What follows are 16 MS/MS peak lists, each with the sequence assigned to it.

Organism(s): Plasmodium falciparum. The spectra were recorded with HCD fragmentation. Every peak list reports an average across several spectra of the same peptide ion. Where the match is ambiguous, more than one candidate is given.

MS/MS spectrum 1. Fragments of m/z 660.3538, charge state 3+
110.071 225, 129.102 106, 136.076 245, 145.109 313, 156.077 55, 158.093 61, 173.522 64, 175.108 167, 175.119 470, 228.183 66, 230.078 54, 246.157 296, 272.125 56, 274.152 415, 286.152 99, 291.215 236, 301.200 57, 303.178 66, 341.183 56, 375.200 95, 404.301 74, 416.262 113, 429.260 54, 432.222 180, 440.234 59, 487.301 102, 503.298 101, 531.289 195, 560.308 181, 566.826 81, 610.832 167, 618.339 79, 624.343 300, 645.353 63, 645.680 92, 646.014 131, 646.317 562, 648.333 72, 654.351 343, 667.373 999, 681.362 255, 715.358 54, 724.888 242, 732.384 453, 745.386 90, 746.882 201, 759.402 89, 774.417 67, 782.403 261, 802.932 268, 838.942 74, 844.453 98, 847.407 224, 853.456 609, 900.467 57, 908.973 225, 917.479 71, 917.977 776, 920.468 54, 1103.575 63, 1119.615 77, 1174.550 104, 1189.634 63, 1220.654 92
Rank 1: (+144.10)-ETGVDLTK(+144.10)DNMALQR - very high
Molecular formula: C77[13C]6H143N23[15N]2O28S; Calculated mass: 1978.0397 Da; Matched intensity: 72%
Fragment assignments:
y10++: 667.373
y14++: 853.456
b5: 646.317
y1: 175.119
y6: 732.384
b1: 274.152
precursor-H2O+++: 654.351
tag ion: 145.109
b9++: 624.343
a1: 246.157
y13++: 802.932
b12++: 782.403
b10++: 681.362
y11++: 724.888
y7: 847.407
b11++: 746.882
b4: 531.289
y8++: 560.308
b3: 432.222
y9++: 610.832
y3: 416.262
y4: 487.301
a4: 503.298
y2-NH3: 286.152
y14-H2O++: 844.453
b2: 375.200
y9: 1220.654
b6: 759.402
b8++: 566.826
y5: 618.339
y8: 1119.615
b13++: 838.942
y12++: 774.417
y2: 303.178
y1-NH3: 158.093
GVD internal: 272.125
DN internal: 230.078
y6-NH3: 715.358

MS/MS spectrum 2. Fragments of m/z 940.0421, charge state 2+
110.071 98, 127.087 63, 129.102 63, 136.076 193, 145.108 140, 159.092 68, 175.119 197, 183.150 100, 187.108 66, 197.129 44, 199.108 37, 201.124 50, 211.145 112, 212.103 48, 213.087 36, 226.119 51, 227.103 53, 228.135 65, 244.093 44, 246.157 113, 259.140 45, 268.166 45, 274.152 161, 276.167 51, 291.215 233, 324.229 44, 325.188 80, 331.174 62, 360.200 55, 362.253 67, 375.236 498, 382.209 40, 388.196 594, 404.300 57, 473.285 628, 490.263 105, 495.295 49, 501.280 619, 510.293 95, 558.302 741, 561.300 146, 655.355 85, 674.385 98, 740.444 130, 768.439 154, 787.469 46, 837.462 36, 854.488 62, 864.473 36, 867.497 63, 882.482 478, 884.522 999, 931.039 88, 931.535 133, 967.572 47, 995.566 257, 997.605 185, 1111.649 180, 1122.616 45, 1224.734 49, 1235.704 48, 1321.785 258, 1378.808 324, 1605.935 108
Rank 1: (+144.10)-EGGLGPLNIPLLADVTR - very high
Molecular formula: C81[13C]3H143N22[15N]O25; Calculated mass: 1878.0696 Da; Matched intensity: 86%
Fragment assignments:
y8: 884.522
b5: 558.302
a4: 473.285
b4: 501.280
b3: 388.196
y3: 375.236
b8: 882.482
y13: 1378.808
y12: 1321.785
b9: 995.566
y1: 175.119
y9: 997.605
y10: 1111.649
b1: 274.152
b7: 768.439
y5: 561.300
tag ion: 145.108
precursor-NH3++: 931.535
a7: 740.444
a1: 246.157
PL internal: 211.145
y16: 1605.935
y4: 490.263
PL-CO internal: 183.150
y6: 674.385
PLLAD internal: 510.293
precursor-H2O++: 931.039
b6: 655.355
PLN internal: 325.188
LN internal: 228.135
y8-NH3: 867.497
b2: 331.174
a8: 854.488
a3: 360.200
y2: 276.167
VT internal: 201.124
y11: 1224.734
a9: 967.572
y7: 787.469
LGP internal: 268.166
y2-NH3: 259.140
IPL internal: 324.229
GPLN internal: 382.209
b8-H2O: 864.473

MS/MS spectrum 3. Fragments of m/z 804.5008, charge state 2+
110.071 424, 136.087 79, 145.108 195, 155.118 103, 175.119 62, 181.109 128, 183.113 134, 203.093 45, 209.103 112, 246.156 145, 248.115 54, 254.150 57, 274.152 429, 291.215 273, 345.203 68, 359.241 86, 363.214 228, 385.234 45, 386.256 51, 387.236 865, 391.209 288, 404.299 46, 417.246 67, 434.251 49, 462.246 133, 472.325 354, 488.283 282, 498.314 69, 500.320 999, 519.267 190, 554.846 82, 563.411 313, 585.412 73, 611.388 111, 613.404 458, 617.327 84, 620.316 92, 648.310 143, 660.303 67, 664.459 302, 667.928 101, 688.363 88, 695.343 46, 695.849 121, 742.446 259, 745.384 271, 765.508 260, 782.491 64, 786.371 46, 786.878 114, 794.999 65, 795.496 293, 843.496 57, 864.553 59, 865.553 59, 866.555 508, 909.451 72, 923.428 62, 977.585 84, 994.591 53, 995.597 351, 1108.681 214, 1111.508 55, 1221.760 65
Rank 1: (+144.10)-EIILETTTK(+144.10)K(+144.10) - very high
Molecular formula: C64[13C]9H130N15[15N]3O21; Calculated mass: 1606.9871 Da; Matched intensity: 62%
Fragment assignments:
b3: 500.320
b2: 387.236
y5: 866.555
b4: 613.404
b1: 274.152
a3: 472.325
y6: 995.597
y2: 563.411
y3: 664.459
precursor-H2O++: 795.496
y1: 291.215
y4: 765.508
b5: 742.446
y7: 1108.681
tag ion: 145.108
a1: 246.156
y8++: 611.388
y9++: 667.928
a2: 359.241
y6-H2O: 977.585
y7++: 554.846
a4: 585.412
y8: 1221.760
b6: 843.496

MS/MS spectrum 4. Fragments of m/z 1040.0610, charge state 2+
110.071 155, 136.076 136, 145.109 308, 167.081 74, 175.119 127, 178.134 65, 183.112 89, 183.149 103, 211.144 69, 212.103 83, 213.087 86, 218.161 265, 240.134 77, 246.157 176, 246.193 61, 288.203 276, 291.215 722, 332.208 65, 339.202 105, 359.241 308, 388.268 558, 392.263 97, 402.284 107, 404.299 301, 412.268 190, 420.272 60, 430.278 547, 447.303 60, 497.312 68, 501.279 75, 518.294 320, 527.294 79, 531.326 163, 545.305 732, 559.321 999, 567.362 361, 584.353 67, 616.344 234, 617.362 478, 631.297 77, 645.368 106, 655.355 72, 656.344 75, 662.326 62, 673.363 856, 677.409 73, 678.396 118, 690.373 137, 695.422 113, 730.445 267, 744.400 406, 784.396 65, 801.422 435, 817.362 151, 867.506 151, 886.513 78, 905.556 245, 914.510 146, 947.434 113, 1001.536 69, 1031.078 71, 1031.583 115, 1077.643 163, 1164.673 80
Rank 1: (+144.10)-ALTDAGC(+57.02)NLNPLQYIK(+144.10) - very high
Molecular formula: C86[13C]6H151N23[15N]2O27S; Calculated mass: 2078.1074 Da; Matched intensity: 45%
Fragment assignments:
b6: 673.363
b4: 545.305
y1: 291.215
b3: 430.278
y3: 567.362
LQYI internal: 518.294
tag ion: 145.109
y2: 404.299
y6: 905.556
b5: 616.344
b3-H2O: 412.268
Imm-Y: 136.076
y4-NH3: 678.396
b8: 947.434
y4: 695.422
a3: 402.284
a6: 645.368
PLQ internal: 339.202
b4-H2O: 527.294
y4-H2O: 677.409
b6-H2O: 655.355

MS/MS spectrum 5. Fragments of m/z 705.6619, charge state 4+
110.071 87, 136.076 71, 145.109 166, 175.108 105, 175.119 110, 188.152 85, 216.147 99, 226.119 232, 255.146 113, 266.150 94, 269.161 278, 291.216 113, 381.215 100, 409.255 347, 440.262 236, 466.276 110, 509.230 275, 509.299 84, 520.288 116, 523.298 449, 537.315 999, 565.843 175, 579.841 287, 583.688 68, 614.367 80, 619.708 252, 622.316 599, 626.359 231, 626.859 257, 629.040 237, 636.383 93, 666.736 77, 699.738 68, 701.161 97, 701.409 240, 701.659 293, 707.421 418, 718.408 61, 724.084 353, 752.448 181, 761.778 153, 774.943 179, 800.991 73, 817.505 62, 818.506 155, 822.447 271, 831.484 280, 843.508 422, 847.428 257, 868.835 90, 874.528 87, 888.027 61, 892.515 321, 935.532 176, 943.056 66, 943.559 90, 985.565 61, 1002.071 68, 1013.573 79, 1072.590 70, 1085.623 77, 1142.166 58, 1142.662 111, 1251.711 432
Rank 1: (+144.10)-ALTK(+144.10)DNNLLGK(+144.10)FHLDGIPPAPR - very high
Molecular formula: C120[13C]9H211N34[15N]3O33; Calculated mass: 2818.6183 Da; Matched intensity: 61%
Fragment assignments:
y5: 537.315
b7++: 523.298
y7: 707.421
b16+++: 724.084
b5++: 409.255
precursor-NH3++++ isotope: 701.659
b8++: 579.841
y14++: 831.484
y5++: 269.161
y8: 822.447
precursor-NH3++++: 701.409
b13+++: 629.040
y4: 440.262
y13++: 774.943
y9: 935.532
tag ion: 145.109
b17+++: 761.778
y5-NH3: 520.288
y2-NH3: 255.146
b17++ isotope: 1142.662
y1: 175.119
b6++: 466.276
b1: 216.147
precursor-H2O++++: 701.161
PPA internal: 266.150
b9++: 636.383
y21+++: 868.835
b13++ isotope: 943.559
Imm-H: 110.071
b12++: 874.528
a1: 188.152
b14+++: 666.736
b16++: 1085.623
b11++: 800.991
y10: 1072.590
y17++: 1002.071
b13++: 943.056
b5: 817.505
y15++: 888.027
b17++: 1142.166

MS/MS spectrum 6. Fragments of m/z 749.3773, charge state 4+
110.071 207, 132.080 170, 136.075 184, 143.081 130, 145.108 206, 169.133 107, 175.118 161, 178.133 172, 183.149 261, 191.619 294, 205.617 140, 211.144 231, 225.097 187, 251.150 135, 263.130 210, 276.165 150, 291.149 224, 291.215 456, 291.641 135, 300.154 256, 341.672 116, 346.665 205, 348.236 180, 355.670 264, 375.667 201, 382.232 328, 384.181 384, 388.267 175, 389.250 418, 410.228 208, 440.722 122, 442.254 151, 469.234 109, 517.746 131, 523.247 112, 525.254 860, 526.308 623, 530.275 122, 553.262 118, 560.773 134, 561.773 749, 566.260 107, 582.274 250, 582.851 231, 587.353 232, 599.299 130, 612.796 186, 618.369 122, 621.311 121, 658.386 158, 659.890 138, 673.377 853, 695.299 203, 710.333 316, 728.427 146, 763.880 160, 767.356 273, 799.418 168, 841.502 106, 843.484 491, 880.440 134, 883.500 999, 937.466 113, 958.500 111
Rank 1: (+144.10)-GAHNGQGLGNAFLSHISAC(+57.02)DGIFHLTR - high
Molecular formula: C127[13C]3H200N41[15N]O38S; Calculated mass: 2993.4800 Da; Matched intensity: 30%
Fragment assignments:
y5: 673.377
y4: 526.308
y7: 843.484
y3: 389.250
a3: 382.232
b5++: 291.149
b3: 410.228
Imm-H: 110.071
tag ion: 145.108
b6-NH3++: 346.665
y1: 175.118
y13++: 763.880
y2: 276.165
b3++: 205.617
y16++: 937.466
y8: 958.500

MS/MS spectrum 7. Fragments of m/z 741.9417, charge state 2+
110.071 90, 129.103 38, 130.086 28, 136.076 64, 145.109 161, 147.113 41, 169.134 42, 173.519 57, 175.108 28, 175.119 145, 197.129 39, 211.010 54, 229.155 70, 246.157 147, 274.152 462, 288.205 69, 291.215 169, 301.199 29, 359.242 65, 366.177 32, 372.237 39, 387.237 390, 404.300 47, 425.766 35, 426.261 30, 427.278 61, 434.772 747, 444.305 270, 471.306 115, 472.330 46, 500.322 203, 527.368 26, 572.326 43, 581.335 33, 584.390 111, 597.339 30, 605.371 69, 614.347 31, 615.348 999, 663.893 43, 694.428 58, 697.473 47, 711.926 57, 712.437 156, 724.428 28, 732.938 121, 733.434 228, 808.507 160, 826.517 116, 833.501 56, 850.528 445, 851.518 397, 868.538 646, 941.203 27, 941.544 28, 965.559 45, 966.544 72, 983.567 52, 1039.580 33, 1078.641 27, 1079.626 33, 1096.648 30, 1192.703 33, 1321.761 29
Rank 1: (+144.10)-EIIDPVLDRIR - very high
Molecular formula: C63[13C]3H115N18[15N]O19; Calculated mass: 1481.8688 Da; Matched intensity: 77%
Fragment assignments:
b4: 615.348
y7++: 434.772
y7: 868.538
b1: 274.152
y7-H2O: 850.528
y7-NH3: 851.518
b2: 387.237
y3: 444.305
precursor-NH3++: 733.434
b3: 500.322
tag ion: 145.109
a1: 246.157
y1: 175.119
precursor-H2O++: 732.938
y8-NH3: 966.544
y10++: 605.371
y2: 288.205
a2: 359.242
y3-NH3: 427.278
PVLDRI internal: 694.428
y8: 983.567
a3: 472.330
y8-H2O: 965.559
PV-CO internal: 169.134
PV internal: 197.129
y7-H2O++: 425.766
b8: 1039.580
y9-NH3: 1079.626
PVLDR internal: 581.335
y10-NH3: 1192.703
y7-NH3++: 426.261
y9: 1096.648
b4-H2O: 597.339
y9-H2O: 1078.641

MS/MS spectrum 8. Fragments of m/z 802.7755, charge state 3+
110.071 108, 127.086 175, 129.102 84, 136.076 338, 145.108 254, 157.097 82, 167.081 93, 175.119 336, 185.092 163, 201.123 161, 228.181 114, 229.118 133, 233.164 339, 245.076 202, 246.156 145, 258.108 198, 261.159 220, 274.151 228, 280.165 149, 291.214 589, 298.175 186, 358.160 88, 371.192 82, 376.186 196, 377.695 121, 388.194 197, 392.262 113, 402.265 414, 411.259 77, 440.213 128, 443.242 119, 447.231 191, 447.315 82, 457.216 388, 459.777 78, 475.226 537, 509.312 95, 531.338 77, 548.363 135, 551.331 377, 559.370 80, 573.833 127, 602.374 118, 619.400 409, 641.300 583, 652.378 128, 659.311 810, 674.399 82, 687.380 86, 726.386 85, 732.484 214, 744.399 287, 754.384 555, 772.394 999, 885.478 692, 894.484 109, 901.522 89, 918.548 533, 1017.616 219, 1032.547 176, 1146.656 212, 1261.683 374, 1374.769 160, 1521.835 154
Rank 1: (+144.10)-ENSPSIIFIDEVDAIATK(+144.10)R - very high
Molecular formula: C101[13C]6H176N26[15N]2O34; Calculated mass: 2405.3046 Da; Matched intensity: 80%
Fragment assignments:
b6: 772.394
b5: 659.311
b7: 885.478
b5-H2O: 641.300
b6-H2O: 754.384
b3: 475.226
y7: 918.548
y6++: 402.265
y4: 619.400
b3-H2O: 457.216
y10: 1261.683
IF-CO internal: 233.164
y1: 175.119
a6: 744.399
tag ion: 145.108
b1: 274.151
IF internal: 261.159
y8: 1017.616
y5: 732.484
y9: 1146.656
DE internal: 245.076
b2: 388.194
FID internal: 376.186
a3: 447.231
PSI internal: 298.175
b8: 1032.547
SP internal: 185.092
SI internal: 201.123
y11: 1374.769
y12: 1521.835
PSI-H2O internal: 280.165
a1: 246.156
y3: 548.363
ID internal: 229.118
y9++: 573.833
y4-NH3: 602.374
y8++: 509.312
SP-H2O internal: 167.081
y7-NH3: 901.522
IDE internal: 358.160
y2: 447.315
SP-CO internal: 157.097
DAIA internal: 371.192
y7++: 459.777
y3-NH3: 531.338
PSII internal: 411.259

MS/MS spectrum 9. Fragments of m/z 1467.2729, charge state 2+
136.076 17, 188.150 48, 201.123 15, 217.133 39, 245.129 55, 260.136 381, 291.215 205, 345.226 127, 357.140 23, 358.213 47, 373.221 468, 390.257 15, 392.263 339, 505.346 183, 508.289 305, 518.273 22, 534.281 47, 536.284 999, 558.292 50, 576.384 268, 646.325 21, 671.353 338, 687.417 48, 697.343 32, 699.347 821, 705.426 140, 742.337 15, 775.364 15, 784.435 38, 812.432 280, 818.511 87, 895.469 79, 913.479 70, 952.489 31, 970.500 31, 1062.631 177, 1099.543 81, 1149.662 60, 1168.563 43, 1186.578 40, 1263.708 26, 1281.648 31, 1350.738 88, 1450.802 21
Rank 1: (+144.10)-DIYYITGESINAVSNSPFLEALTK(+144.10) - very high
Molecular formula: C128[13C]6H209N29[15N]2O42; Calculated mass: 2932.5313 Da; Matched intensity: 96%
Fragment assignments:
b3: 536.284
b4: 699.347
b2: 373.221
b1: 260.136
y2: 392.263
a4: 671.353
a3: 508.289
b5: 812.432
y4: 576.384
y1: 291.215
y3: 505.346
y8: 1062.631
y5: 705.426
a2: 345.226
y11: 1350.738
y6: 818.511
b8: 1099.543
b6-H2O: 895.469
b6: 913.479
y9: 1149.662
PF internal: 245.129
PFLEA internal: 558.292
y5-H2O: 687.417
PFL internal: 358.213
b9-H2O: 1168.563
b9: 1186.578
PF-CO internal: 217.133
a5: 784.435
b7: 970.500
b10-H2O: 1281.648
b7-H2O: 952.489
y10: 1263.708
b3-H2O: 518.273
Imm-Y: 136.076
SI internal: 201.123

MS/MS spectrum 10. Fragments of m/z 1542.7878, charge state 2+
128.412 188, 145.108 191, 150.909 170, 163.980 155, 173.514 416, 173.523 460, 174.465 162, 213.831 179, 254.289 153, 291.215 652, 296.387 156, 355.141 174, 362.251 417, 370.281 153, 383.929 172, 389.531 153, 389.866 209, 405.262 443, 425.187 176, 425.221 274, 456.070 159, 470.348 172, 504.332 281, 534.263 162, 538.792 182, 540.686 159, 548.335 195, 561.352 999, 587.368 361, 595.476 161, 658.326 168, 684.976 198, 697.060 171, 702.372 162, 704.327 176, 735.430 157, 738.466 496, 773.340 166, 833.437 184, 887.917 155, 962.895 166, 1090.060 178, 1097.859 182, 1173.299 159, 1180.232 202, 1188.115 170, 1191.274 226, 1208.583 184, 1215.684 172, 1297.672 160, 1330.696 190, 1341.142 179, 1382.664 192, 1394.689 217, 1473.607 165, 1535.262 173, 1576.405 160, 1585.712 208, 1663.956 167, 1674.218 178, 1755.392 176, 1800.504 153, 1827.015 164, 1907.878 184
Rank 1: (+144.10)-AGPFGQLFRPDNFVFGQTGAGNNWAK(+144.10) - high
Molecular formula: C137[13C]6H206N38[15N]2O37; Calculated mass: 3083.5610 Da; Matched intensity: 17%
Fragment assignments:
y1: 291.215
y2: 362.251
y12: 1394.689
y3: 548.335
tag ion: 145.108
b11: 1330.696
y6: 833.437
b10: 1215.684
b6: 702.372

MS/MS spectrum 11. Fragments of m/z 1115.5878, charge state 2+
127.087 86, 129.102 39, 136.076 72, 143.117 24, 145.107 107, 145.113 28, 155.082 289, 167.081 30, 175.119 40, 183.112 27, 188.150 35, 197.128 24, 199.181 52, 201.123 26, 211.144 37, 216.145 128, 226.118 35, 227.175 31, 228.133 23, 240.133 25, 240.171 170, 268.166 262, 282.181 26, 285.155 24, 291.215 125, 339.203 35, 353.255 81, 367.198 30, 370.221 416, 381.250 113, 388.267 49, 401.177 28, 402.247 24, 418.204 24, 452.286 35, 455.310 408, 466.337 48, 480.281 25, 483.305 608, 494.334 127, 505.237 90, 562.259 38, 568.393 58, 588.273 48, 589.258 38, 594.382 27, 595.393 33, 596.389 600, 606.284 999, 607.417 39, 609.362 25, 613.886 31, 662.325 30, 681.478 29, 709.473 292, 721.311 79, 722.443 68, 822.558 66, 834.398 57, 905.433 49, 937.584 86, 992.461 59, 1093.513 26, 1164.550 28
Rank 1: (+144.10)-APGIILLDEATSALDTSNER - very high
Molecular formula: C92[13C]3H160N25[15N]O35; Calculated mass: 2229.1610 Da; Matched intensity: 80%
Fragment assignments:
y5: 606.284
b4: 483.305
b5: 596.389
b3: 370.221
a4: 455.310
b6: 709.473
PG internal: 155.082
PGI internal: 268.166
b1: 216.145
PGIIL internal: 494.334
PGII internal: 381.250
tag ion: 145.107
y4: 505.237
PG-CO internal: 127.087
b8: 937.584
y6: 721.311
b7: 822.558
y9: 992.461
a5: 568.393
y7: 834.398
II-CO internal: 199.181
y8: 905.433
y5-H2O: 588.273
y1: 175.119
PGIILL internal: 607.417
y5-NH3: 589.258
a1: 188.150
II internal: 227.175
a6: 681.478
y11: 1164.550
y3-NH3: 401.177
y10: 1093.513
y3: 418.204

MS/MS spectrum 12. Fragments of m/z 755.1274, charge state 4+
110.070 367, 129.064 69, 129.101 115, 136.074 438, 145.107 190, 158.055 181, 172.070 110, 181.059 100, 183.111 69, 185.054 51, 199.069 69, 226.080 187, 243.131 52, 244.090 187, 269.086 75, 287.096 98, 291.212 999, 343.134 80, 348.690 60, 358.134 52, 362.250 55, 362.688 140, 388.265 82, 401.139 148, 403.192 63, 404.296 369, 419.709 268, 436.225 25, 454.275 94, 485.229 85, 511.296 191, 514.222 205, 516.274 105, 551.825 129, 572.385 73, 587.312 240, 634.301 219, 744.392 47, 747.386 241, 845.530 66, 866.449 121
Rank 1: (+144.10)-EEIAHNMQSTLDDATDAWGIK(+144.10)VER - high
Molecular formula: C123[13C]6H205N35[15N]2O44S; Calculated mass: 3016.4804 Da; Matched intensity: 26%
Fragment assignments:
Imm-H: 110.070
b6++: 419.709
b4: 587.312
tag ion: 145.107
b5++: 362.688
y8++: 551.825
b3: 516.274
b7++: 485.229
y6: 845.530
b2: 403.192
IAHN internal: 436.225

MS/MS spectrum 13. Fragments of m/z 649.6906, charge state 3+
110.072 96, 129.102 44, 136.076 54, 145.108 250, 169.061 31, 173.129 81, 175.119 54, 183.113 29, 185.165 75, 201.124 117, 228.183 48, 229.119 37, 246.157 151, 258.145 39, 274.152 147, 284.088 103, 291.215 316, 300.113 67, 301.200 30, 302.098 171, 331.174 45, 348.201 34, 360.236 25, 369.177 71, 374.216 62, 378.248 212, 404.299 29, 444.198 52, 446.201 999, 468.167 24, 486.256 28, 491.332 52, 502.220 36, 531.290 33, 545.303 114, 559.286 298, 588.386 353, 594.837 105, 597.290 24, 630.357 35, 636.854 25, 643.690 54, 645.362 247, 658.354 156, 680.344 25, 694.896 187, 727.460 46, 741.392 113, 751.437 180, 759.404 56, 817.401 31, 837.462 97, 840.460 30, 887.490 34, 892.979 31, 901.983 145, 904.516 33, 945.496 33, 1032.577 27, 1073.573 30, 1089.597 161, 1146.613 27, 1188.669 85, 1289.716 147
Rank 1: (+144.10)-EGDIVTVGQC(+57.02)RPLSK(+144.10) - very high
Molecular formula: C77[13C]6H143N23[15N]2O26S; Calculated mass: 1946.0499 Da; Matched intensity: 79%
Fragment assignments:
b3: 446.201
y4: 588.386
y1: 291.215
b4: 559.286
tag ion: 145.108
y10++: 645.362
y2: 378.248
y11++: 694.896
y12++: 751.437
y8: 1089.597
b5: 658.354
a1: 246.157
b1: 274.152
y10: 1289.716
VT internal: 201.124
y8++: 545.303
b6-H2O: 741.392
y9++: 594.837
y14++: 837.462
y9: 1188.669
VT-CO internal: 173.129
b6: 759.404
precursor-H2O+++: 643.690
y3: 491.332
y5-NH3: 727.460
b2: 331.174
TVG internal: 258.145
DI internal: 229.119
GQC(+57.02)R internal: 502.220
a5: 630.357
y6-NH3: 887.490
y6: 904.516
a4: 531.290
b7-H2O: 840.460
VT-H2O internal: 183.113
y7: 1032.577
b11++: 680.344
y10-NH3++: 636.854
y2-H2O: 360.236

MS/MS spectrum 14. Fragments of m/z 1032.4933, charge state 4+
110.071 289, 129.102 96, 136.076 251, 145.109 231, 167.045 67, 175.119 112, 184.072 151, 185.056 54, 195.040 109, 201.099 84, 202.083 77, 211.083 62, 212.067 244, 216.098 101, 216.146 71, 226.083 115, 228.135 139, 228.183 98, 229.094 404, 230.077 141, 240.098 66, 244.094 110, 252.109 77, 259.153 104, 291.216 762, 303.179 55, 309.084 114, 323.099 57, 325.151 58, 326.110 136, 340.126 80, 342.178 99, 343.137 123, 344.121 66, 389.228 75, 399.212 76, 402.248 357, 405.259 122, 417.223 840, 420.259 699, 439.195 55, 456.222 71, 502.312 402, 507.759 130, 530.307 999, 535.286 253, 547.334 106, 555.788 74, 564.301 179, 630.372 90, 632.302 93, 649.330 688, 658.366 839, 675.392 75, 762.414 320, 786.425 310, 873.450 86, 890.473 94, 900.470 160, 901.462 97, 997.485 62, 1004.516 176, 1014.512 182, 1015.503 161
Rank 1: (+144.10)-ASNIQQNNLNNNNNINNNINHNNNTYNQINDEK(+144.10) - high
Molecular formula: C161[13C]6H264N58[15N]2O63; Calculated mass: 4125.9441 Da; Matched intensity: 80%
Fragment assignments:
b4: 530.307
b3: 417.223
b5: 658.366
y1: 291.216
y2: 420.259
y4: 649.330
NN internal: 229.094
a4: 502.312
y2-H2O: 402.248
y5: 762.414
b6: 786.425
Imm-H: 110.071
y3: 535.286
Imm-Y: 136.076
tag ion: 145.109
b8: 1014.512
y7: 1004.516
b8 isotope: 1015.503
b7: 900.470
SN-H2O internal: 184.072
ND internal: 230.077
NI internal: 228.135
NNN internal: 343.137
NT internal: 216.098
NNL internal: 342.178
b7 isotope: 901.462
y6: 890.473
y4-NH3: 632.302
a5: 630.372
y6-NH3: 873.450
NN-CO internal: 201.099
SN internal: 202.083
NH internal: 252.109
b3-H2O: 399.212
a3: 389.228
b1: 216.146
NNLN internal: 456.222
b8-NH3: 997.485
b2: 303.179

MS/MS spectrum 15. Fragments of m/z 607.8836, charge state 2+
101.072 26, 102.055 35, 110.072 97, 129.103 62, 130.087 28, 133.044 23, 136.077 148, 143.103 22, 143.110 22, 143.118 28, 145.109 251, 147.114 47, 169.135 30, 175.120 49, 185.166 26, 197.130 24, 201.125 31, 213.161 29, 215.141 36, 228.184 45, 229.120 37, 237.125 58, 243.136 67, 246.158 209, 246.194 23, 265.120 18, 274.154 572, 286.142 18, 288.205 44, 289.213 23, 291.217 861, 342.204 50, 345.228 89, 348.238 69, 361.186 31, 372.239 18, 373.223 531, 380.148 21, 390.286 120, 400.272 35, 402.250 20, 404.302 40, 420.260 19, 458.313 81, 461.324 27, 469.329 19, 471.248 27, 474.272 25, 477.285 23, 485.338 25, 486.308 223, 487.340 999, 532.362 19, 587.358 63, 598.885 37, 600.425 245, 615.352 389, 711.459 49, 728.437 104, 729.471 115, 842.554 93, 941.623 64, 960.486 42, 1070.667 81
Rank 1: (+144.10)-EVIELPVK(+144.10) - very high
Molecular formula: C51[13C]6H99N11[15N]2O15; Calculated mass: 1213.7526 Da; Matched intensity: 80%
Fragment assignments:
y3: 487.340
y1: 291.217
b1: 274.154
b2: 373.223
b4: 615.352
tag ion: 145.109
y4: 600.425
b3: 486.308
a1: 246.158
y2: 390.286
y5: 729.471
b5: 728.437
y6: 842.554
a2: 345.228
a3: 458.313
IE internal: 243.136
y7: 941.623
a4: 587.358
VIE internal: 342.204
y5-H2O: 711.459
precursor-H2O++: 598.885
IE-CO internal: 215.141
Imm-E: 102.055
PV-CO internal: 169.135
VI internal: 213.161
VI-CO internal: 185.166
PV internal: 197.130
y3-H2O: 469.329

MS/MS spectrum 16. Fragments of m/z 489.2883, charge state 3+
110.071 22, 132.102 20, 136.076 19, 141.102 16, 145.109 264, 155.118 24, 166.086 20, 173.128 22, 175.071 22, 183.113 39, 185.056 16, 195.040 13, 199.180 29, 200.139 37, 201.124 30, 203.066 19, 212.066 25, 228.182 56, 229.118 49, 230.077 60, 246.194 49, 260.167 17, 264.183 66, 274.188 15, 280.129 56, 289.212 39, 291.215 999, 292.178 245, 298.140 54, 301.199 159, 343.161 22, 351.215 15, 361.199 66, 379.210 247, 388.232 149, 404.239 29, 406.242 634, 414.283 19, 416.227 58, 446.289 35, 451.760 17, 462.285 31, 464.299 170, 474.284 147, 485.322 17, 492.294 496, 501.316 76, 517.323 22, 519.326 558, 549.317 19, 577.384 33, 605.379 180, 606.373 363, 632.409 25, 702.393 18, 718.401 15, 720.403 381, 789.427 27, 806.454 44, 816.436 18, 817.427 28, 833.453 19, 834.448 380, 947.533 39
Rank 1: (+144.10)-FSILDNIIDK(+144.10) - very high
Molecular formula: C62[13C]6H112N14[15N]2O19; Calculated mass: 1464.8432 Da; Matched intensity: 80%
Fragment assignments:
y1: 291.215
y2: 406.242
y3: 519.326
b3: 492.294
b5: 720.403
b6: 834.448
tag ion: 145.109
b2: 379.210
b1: 292.178
b4: 605.379
a3: 464.299
y2-H2O: 388.232
b3-H2O: 474.284
y3-H2O: 501.316
a1: 264.183
b2-H2O: 361.199
DN internal: 230.077
LD internal: 229.118
a6: 806.454
b7: 947.533
SI-H2O internal: 183.113
a4: 577.384
SI internal: 201.124
b6-NH3: 817.427
y4: 632.409
LDN internal: 343.161
SI-CO internal: 173.128
b6-H2O: 816.436
b5-H2O: 702.393
y3++: 260.167
a2: 351.215
y1-NH3: 274.188